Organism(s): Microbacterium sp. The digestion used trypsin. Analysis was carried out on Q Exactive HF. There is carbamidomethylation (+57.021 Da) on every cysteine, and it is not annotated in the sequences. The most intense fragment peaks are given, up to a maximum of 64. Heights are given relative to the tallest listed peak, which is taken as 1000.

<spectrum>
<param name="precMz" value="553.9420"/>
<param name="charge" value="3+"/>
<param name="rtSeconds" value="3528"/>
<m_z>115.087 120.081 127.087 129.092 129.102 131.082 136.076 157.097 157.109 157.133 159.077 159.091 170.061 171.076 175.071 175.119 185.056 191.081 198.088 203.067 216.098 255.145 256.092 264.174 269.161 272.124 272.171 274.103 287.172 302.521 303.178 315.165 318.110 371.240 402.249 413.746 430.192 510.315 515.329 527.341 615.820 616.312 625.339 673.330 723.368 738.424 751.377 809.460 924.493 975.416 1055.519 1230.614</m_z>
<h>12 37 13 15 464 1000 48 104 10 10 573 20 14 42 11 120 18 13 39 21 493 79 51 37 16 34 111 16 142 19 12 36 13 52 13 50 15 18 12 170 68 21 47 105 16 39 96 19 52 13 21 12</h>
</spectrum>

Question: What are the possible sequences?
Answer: SAGVDSAMDALDRVPR [firm]

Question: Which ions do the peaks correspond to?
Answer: {"internal-GV-28": 129.102, "a(2)": 131.082, "internal-GV": 157.097, "y(1)-18": 157.109, "b(2)": 159.077, "internal-DS-28": 175.071, "y(1)": 175.119, "internal-DS-18": 185.056, "b(3)-18": 198.088, "internal-DS": 203.067, "b(3)": 216.098, "y(2)-17": 255.145, "internal-DSA-18": 256.092, "y(4)^2+": 264.174, "internal-GVD": 272.124, "y(2)": 272.171, "internal-DSA": 274.103, "a(4)": 287.172, "b(4)": 315.165, "internal-AMD": 318.110, "y(3)": 371.240, "y(7)^2+": 413.746, "b(5)": 430.192, "y(4)-17": 510.315, "y(4)": 527.341, "y(11)^2+": 615.820, "y(5)-17": 625.339, "y(12)^2+": 673.330, "y(6)-17": 738.424, "y(14)^2+": 751.377, "y(7)-17": 809.460, "y(8)-17": 924.493, "y(9)-17": 1055.519, "y(11)": 1230.614}

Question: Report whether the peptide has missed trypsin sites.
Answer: 1: after R13.

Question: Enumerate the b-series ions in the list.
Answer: b2, b3, b4 and b5.

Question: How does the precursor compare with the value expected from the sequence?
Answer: With a calculated m/z of 553.9421, the error comes to -0.3 ppm.

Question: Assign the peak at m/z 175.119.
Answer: m/z 175.119 is due to y(1), that is, the last residue (R), charge 1+.